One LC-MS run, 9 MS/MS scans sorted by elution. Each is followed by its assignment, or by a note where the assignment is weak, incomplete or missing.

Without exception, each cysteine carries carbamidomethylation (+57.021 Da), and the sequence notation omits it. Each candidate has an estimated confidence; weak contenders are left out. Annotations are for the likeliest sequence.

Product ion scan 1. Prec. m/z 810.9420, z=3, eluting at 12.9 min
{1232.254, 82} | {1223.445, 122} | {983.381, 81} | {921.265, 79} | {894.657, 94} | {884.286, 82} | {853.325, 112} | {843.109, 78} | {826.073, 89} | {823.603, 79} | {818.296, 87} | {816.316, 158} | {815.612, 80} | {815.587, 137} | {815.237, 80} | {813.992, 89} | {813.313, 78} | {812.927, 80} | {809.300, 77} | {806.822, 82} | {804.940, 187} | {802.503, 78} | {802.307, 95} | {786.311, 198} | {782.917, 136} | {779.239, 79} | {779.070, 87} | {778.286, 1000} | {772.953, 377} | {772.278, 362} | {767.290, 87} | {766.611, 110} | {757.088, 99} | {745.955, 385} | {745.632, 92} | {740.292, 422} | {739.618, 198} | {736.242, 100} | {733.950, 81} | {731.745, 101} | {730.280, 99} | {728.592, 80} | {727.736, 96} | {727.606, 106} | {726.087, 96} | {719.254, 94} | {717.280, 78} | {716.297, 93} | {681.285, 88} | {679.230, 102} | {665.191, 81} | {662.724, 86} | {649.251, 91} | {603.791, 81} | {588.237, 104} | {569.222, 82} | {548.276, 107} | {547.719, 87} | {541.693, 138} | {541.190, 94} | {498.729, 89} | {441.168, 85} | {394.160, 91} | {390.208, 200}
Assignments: [(390.208, "y(4)"), (548.276, "y(6) +GT"), (786.311, "y(8) +AS(+79.97)"), (541.190, "y(10)++ +S(+79.97)Q"), (662.724, "y(12)++ +DQ"), (681.285, "b(6)"), (853.325, "b(8) +DG"), (983.381, "y(10)-H3PO4"), (778.286, "precursor-H3PO4+++"), (804.940, "precursor-H2O+++")]
Suggested sequence: HLDGEEDGS(+79.97)SDQS(+79.97)QAS(+79.97)GTTGGR, possible, 40% or HLDGEEDGSS(+79.97)DQS(+79.97)QAS(+79.97)GTTGGR, unlikely, 30%

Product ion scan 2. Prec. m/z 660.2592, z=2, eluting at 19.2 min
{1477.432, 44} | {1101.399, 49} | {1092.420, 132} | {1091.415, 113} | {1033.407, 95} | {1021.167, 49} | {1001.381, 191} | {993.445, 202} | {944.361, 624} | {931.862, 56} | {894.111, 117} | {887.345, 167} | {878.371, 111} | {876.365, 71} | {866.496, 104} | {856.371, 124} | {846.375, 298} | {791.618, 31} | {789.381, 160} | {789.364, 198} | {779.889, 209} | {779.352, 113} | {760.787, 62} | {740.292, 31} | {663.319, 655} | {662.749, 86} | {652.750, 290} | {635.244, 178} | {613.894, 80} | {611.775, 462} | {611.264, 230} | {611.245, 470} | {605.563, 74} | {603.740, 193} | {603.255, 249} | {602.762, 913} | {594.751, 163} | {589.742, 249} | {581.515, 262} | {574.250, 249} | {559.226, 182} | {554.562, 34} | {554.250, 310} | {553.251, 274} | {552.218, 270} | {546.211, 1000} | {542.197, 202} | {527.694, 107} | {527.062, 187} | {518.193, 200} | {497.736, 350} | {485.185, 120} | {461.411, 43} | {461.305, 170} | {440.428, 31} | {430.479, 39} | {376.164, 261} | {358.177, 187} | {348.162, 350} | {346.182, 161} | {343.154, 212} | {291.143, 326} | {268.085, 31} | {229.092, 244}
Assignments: [(346.182, "y(4)"), (663.319, "y(7) +PGY"), (887.345, "y(9) +GS(+79.97)"), (944.361, "y(10) +G"), (1091.415, "y(11) +F"), (546.211, "y(11)++"), (229.092, "b(3) +GGN"), (376.164, "b(4) +F"), (789.364, "y(9)-H3PO4"), (846.375, "y(10)-H3PO4"), (993.445, "y(11)-H3PO4"), (554.250, "y(12)-H3PO4++"), (559.226, "b(7)-H3PO4"), (876.365, "b(10)-H3PO4"), (348.162, "a(4)"), (611.264, "precursor-H3PO4++"), (1092.420, "y(11) isotope")]
Suggested sequence: GGNFGGS(+79.97)PGYGGGR, probable, 90%

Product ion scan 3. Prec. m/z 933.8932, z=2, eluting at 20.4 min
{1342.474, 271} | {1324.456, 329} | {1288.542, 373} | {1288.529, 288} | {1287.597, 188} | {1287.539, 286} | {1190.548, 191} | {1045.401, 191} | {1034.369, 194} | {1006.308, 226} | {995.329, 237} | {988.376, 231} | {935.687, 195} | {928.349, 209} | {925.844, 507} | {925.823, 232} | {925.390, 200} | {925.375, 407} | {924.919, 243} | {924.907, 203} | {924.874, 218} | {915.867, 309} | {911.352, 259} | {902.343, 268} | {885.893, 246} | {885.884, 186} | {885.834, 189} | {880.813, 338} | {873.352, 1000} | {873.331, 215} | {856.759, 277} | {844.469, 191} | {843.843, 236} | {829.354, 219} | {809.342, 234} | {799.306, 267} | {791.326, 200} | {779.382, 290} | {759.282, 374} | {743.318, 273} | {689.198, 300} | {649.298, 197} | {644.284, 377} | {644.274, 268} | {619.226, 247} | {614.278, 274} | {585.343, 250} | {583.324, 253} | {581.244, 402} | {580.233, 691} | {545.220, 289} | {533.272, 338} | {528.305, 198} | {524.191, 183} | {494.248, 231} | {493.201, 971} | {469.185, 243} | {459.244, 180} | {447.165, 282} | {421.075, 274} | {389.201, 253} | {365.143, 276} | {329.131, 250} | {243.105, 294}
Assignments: no ion series assigned
Suggested sequence: no peptide assigned

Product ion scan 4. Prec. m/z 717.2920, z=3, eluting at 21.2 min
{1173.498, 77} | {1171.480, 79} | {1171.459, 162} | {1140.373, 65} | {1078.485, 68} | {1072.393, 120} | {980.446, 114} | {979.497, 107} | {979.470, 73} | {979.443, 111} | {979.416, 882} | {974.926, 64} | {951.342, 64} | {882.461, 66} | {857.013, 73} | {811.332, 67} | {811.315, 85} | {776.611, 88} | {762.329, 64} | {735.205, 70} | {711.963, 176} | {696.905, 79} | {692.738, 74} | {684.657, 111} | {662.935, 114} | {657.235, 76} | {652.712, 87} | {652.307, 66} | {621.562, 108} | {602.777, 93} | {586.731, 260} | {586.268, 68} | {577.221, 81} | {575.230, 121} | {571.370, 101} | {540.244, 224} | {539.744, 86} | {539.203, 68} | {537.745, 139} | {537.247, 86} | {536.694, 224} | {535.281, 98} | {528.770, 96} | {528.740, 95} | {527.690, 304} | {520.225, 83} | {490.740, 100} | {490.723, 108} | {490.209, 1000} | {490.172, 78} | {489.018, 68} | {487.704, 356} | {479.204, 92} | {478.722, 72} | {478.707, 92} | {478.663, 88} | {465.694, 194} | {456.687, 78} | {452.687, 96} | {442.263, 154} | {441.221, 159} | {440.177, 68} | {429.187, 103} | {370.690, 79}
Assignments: [(442.263, "y(4)"), (811.315, "y(7) +SDS(+79.97)"), (979.416, "y(9) +PA"), (490.209, "y(9)++"), (1078.485, "y(10) +V"), (539.744, "y(10)++"), (539.203, "b(4)"), (1072.393, "b(9)"), (536.694, "b(9)++"), (1171.459, "b(10) +V"), (441.221, "b(4)-H3PO4"), (487.704, "b(9)-H3PO4++"), (527.690, "b(9)-H2O++"), (537.247, "b(10)-H3PO4++"), (577.221, "b(10)-H2O++"), (490.172, "internal-QPS(+79.97)P")]
Suggested sequence: RS(+79.97)SQPS(+79.97)PTAVPASDS(+79.97)PPTK, unlikely, 25% or RSS(+79.97)QPS(+79.97)PTAVPASDS(+79.97)PPTK, unlikely, 20% or RS(+79.97)SQPS(+79.97)PTAVPAS(+79.97)DSPPTK, unlikely, 10% or RSS(+79.97)QPS(+79.97)PTAVPAS(+79.97)DSPPTK, unlikely, 10%

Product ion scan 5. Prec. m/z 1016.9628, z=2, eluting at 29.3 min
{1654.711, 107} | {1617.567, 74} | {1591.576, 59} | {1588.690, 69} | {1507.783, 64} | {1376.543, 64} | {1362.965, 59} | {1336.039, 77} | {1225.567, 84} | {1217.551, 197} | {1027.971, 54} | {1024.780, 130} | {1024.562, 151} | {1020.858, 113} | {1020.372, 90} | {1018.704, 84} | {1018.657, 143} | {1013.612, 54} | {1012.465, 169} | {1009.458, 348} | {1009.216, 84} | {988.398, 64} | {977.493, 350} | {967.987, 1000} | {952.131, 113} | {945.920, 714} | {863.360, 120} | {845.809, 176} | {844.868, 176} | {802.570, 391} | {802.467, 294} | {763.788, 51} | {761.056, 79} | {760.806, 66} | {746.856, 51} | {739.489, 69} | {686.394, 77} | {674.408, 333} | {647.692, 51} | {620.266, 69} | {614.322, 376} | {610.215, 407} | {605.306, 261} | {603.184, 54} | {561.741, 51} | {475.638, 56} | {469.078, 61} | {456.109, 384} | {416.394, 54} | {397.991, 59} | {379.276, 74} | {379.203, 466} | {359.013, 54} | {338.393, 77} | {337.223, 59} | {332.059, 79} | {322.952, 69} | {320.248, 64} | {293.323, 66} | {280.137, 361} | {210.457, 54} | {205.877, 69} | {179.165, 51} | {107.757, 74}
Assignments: [(674.408, "y(6)"), (802.467, "y(7) +Q"), (1654.711, "y(14)"), (945.920, "y(16)++ +HV"), (280.137, "b(3) +AAH"), (379.203, "b(4) +V"), (605.306, "b(6) +PE"), (1376.543, "b(13)-H3PO4"), (1588.690, "b(15)-H3PO4"), (967.987, "precursor-H3PO4++")]
Suggested sequence: AAHVPENS(+79.97)DTEQDVLTVK, unlikely, 35% or AAHVPENSDT(+79.97)EQDVLTVK, unlikely, 10%

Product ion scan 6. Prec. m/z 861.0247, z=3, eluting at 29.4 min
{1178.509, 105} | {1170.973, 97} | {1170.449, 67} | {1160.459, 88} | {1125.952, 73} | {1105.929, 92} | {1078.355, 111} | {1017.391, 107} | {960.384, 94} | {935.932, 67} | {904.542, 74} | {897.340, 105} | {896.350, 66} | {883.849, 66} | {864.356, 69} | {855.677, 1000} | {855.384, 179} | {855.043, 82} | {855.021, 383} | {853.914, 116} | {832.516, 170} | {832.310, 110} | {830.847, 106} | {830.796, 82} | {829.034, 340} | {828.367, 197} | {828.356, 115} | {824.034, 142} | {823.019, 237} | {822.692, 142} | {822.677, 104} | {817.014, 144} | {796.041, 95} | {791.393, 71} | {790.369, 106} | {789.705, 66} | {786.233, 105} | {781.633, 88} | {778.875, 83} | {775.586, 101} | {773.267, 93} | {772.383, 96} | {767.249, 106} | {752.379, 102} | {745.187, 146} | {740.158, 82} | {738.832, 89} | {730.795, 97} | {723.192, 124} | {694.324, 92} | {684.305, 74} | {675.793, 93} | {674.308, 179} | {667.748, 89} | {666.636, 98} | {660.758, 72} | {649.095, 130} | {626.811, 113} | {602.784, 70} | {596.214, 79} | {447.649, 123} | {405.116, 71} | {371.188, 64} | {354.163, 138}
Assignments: no ion series assigned
Suggested sequence: unknown

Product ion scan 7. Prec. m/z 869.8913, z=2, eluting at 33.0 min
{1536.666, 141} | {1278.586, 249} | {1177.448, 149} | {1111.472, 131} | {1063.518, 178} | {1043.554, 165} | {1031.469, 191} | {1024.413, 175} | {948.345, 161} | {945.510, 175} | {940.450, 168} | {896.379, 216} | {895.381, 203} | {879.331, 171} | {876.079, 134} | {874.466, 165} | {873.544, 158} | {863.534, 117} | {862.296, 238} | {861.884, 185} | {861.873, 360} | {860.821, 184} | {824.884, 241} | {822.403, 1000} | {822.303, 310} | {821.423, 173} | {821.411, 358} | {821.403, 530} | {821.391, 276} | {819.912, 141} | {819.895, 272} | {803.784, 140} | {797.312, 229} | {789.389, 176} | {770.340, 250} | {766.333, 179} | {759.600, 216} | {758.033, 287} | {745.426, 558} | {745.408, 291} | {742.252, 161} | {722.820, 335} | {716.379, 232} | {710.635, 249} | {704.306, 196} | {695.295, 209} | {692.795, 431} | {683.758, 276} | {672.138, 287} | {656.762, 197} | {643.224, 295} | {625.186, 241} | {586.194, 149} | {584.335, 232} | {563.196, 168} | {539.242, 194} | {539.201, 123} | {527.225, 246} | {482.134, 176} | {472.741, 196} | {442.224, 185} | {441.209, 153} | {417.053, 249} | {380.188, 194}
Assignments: [(745.426, "y(7)"), (874.466, "y(8) +E"), (945.510, "y(9) +A"), (625.186, "b(6)"), (1177.448, "b(12)"), (695.295, "b(8)-H3PO4"), (766.333, "b(9)-H3PO4"), (895.381, "b(10)-H3PO4"), (896.379, "b(10)-H3PO4 isotope")]
Suggested sequence: AEAEGS(+79.97)PAAEPSPFLGK isolated at M+1, probable, 85%

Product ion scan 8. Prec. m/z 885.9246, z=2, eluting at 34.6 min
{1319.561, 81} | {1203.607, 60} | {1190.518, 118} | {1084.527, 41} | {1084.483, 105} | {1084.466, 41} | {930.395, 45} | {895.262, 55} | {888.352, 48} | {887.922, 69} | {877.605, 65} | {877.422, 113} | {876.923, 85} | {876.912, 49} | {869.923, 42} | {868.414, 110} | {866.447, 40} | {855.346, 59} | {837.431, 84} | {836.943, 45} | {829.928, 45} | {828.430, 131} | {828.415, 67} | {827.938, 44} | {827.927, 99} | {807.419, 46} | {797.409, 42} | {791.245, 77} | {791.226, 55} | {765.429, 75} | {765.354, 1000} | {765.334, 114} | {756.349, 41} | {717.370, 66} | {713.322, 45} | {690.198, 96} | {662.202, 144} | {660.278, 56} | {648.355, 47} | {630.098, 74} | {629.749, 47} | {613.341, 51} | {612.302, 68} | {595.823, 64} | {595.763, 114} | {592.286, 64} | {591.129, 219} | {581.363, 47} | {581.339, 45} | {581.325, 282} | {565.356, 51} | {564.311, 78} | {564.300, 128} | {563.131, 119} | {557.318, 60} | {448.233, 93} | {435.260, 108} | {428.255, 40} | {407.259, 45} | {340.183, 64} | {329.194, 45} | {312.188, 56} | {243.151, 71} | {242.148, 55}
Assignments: [(329.194, "y(3) +GPR"), (428.255, "y(4) +V"), (613.341, "y(6) +GQ"), (1190.518, "y(11)"), (595.763, "y(11)++"), (1319.561, "y(12) +E"), (660.278, "y(12)++"), (765.354, "y(14)++ +PL"), (242.148, "b(2) +QL"), (581.325, "b(5) +PLE"), (807.419, "b(7) +PE"), (866.447, "y(9)-H3PO4"), (756.349, "y(14)-H2O++"), (435.260, "b(4)-NH3"), (564.300, "b(5)-NH3"), (836.943, "precursor-H3PO4++"), (876.923, "precursor-H2O++"), (877.422, "precursor-NH3++")]
Suggested sequence: QLPLEPES(+79.97)PSGQVGPR, possible, 45% or QLPLEPESPS(+79.97)GQVGPR, possible, 45%

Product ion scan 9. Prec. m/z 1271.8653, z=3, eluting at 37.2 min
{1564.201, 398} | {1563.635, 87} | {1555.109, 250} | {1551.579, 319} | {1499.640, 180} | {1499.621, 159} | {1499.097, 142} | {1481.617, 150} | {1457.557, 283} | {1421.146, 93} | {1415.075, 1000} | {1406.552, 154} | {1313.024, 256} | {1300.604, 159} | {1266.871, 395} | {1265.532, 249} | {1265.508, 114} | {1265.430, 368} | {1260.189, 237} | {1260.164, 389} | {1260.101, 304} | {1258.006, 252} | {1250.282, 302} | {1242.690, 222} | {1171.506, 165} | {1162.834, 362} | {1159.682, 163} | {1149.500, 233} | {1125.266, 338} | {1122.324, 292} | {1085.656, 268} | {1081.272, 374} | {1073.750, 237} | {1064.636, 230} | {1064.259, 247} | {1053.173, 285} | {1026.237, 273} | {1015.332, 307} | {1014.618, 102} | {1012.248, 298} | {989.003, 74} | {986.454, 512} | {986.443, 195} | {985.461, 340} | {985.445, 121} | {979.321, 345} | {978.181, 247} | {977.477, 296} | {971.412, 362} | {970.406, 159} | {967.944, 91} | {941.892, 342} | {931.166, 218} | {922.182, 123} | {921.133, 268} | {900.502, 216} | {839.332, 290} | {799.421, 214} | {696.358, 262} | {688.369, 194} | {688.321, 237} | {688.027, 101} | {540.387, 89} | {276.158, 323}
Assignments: [(276.158, "y(2) +EK"), (688.321, "y(6)"), (985.445, "y(9) +PAE"), (1171.506, "y(11) +GE"), (941.892, "y(19)++"), (970.406, "y(20)++ +G"), (799.421, "b(7)"), (1499.097, "y(28)-NH3++"), (1499.621, "b(12)-H2O"), (1265.532, "precursor-H2O+++"), (986.443, "y(9) isotope"), (986.454, "y(9) isotope")]
Suggested sequence: QLEDILSTY(+79.97)CVDNNQGGPGEDGAQGEPAEPEDAEK isolated at M+1, possible, 45%

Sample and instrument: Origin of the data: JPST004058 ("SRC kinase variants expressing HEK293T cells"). Material from Homo sapiens was analysed. Experimental condition: strain: HEK293T; material: cell lysate; extract: TiO2 phosphopeptide enrichment. Enzymatic digestion was performed using trypsin.